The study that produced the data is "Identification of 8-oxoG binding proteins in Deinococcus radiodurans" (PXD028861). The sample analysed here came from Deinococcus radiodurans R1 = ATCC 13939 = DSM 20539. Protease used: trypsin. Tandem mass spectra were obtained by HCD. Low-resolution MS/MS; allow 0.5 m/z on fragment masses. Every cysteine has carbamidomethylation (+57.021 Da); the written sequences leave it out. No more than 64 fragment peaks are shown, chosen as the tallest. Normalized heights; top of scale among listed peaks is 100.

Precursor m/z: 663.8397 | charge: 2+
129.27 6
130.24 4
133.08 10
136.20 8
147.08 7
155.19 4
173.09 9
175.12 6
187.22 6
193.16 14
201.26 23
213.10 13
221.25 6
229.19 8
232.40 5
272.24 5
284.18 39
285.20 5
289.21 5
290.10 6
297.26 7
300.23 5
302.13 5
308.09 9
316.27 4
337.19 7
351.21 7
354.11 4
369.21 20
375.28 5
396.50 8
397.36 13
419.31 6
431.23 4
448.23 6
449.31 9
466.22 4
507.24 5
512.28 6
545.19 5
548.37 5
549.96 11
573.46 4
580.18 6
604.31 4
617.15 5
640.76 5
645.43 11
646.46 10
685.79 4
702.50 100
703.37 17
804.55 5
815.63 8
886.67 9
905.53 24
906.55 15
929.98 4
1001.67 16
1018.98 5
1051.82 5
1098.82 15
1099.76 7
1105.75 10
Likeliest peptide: DLPDALPADMIR - confident
Precursor error: -0.1 ppm
Matched intensity: 36%
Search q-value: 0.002
Source protein: Gliding motility protein (DR_0853, Q9RW16)
Location: 144-155
Residues the ladder does not order: D1-L2, P7-D9, M10-I11
Identified fragments:
ion	m/z
y1	175.12
a2	201.26
b2	229.19
y3	419.31
b5	512.28
y10^2	549.96
y6	702.50
y6 13C	703.37
y7	815.63
y8	886.67
y9	1001.67
y10	1098.82
y10 13C	1099.76